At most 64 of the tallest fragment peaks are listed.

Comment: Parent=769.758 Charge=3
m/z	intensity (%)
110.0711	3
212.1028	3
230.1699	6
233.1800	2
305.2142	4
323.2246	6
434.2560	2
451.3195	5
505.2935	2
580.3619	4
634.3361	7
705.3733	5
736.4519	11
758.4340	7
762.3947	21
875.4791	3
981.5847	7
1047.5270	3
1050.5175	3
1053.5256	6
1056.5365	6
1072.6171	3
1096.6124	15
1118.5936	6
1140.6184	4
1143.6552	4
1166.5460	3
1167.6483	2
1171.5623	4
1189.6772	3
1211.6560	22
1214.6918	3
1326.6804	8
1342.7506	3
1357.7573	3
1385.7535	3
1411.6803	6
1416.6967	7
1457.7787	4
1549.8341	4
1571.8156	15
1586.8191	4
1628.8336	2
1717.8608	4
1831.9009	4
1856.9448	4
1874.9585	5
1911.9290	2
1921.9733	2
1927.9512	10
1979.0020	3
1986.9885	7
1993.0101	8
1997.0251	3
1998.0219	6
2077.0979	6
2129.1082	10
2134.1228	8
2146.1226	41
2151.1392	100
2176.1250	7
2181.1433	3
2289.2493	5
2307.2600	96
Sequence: unassigned
Observed mass: 2306.252 Da

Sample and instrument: The sample was taken from Rattus norvegicus. Experimental condition: material: hippocampus; time: young adult (8 weeks old at start); tmt mix: ethanol gavage and water gavage rats; fraction: 16. Enzyme used for proteolysis: trypsin. Spectra from Q Exactive HF.